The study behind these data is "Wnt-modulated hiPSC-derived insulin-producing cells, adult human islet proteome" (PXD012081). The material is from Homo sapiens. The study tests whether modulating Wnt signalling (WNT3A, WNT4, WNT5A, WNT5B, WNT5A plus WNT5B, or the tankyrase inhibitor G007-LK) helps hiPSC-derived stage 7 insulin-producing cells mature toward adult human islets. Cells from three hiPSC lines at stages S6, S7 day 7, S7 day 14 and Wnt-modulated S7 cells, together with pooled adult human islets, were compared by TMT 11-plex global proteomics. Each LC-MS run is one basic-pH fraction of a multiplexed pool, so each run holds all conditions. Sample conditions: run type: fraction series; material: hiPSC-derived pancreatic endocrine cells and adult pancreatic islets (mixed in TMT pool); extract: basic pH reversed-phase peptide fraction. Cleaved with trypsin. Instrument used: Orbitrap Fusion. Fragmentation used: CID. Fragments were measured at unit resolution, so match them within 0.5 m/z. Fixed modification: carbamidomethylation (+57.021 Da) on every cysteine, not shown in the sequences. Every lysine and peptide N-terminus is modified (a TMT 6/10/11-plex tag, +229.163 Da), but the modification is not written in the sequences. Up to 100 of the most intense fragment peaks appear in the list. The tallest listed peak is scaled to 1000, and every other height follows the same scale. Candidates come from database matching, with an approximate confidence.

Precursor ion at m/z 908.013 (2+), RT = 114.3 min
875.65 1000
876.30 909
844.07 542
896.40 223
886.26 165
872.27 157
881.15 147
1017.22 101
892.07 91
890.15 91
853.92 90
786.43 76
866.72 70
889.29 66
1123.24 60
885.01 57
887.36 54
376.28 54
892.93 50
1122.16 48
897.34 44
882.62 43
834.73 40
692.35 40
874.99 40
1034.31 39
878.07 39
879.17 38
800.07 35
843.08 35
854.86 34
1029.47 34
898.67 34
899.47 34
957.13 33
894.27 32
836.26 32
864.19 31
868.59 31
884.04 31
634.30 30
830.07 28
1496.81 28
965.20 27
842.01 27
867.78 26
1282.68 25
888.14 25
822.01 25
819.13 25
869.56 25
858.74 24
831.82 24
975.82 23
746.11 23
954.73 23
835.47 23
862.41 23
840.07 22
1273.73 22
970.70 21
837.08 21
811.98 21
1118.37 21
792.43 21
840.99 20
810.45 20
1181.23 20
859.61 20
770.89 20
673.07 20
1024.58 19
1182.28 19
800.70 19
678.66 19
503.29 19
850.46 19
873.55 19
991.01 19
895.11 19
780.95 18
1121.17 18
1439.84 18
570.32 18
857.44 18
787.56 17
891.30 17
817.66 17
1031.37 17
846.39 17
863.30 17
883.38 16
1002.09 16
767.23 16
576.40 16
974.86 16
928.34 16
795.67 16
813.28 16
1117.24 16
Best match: TM(+15.99)GVM(+15.99)FTPLTVK (strong)
PTMs: oxidation on M2 and oxidation on M5; Chemical formula: C76[13C]8H141N15[15N]2O22S2; Matched intensity: 4%; Bonds covered: 3 of 11; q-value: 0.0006; From protein: Eukaryotic translation initiation factor 3 subunit F (EIF3F, O00303); Location: 227-238; Residues the ladder does not order: T1-V4, M5-T7, P8-V11
Fragment annotation:
| m/z | ion |
|---|---|
| 376.28 | y1 |
| 634.30 | b4 |
| 786.43 | y5 |
| 787.56 | y5 13C |
| 1029.47 | b7 |